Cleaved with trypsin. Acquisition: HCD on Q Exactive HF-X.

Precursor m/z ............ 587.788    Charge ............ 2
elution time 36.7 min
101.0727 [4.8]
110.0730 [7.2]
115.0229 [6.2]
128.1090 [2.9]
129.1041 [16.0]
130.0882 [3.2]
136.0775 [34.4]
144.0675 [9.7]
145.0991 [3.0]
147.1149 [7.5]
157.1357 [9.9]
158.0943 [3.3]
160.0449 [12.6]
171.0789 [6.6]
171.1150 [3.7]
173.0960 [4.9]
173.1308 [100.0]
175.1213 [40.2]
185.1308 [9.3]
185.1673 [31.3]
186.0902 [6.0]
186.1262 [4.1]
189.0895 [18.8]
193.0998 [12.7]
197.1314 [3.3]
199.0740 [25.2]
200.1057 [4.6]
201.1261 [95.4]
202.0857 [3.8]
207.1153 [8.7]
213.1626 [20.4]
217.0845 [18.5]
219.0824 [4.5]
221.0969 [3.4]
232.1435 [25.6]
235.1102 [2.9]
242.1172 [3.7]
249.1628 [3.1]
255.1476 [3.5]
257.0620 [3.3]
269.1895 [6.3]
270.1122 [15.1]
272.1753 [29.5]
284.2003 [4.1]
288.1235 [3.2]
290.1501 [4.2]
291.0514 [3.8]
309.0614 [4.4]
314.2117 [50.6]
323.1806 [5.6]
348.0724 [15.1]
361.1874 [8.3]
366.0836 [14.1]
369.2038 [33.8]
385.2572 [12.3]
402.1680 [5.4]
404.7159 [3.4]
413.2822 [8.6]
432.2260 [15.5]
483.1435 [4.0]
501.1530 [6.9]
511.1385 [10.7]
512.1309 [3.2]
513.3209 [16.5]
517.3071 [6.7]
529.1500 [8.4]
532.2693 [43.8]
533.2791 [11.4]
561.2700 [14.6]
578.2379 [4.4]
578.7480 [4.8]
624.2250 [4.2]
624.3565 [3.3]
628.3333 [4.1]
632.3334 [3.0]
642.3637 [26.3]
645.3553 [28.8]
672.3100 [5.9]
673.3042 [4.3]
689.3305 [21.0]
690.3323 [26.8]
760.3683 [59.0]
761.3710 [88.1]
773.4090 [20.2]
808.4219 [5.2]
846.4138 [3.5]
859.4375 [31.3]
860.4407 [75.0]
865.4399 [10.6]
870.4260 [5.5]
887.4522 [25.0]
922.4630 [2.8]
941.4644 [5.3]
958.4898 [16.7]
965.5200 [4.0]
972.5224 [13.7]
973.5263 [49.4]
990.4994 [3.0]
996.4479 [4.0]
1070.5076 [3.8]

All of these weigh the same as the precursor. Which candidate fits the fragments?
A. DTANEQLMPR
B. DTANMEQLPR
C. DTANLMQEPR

Candidate B. Matching b and y ions: 8 for A, 11 for B and 8 for C.

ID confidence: 99%
Fragment matches: 175.1213 is y1, 272.1753 is y2, 642.3637 is y5, 199.0740 is b2-H2O, 887.4522 is y7, 773.4090 is y6, 189.0895 is a2, 217.0845 is b2, 958.4898 is y8, 513.3209 is y4, 270.1122 is b3-H2O, 385.2572 is y3, 870.4260 is y7-NH3, 402.1680 is b4, 941.4644 is y8-NH3, 101.0727 is Imm-Q, 255.1476 is y2-NH3, 158.0943 is y1-NH3, 624.3565 is y5-H2O, 288.1235 is b3
Likely interfering peptide: SIIVAQEAADR (2+, m/z 586.83): 201.1261 is b2, 290.1501 is y2, 314.2117 is b3, 361.1874 is y3, 413.2822 is b4, 432.2260 is y4, 561.2700 is y5, 689.3305 is y6, 760.3683 is y7, 859.4375 is y8, 972.5224 is y9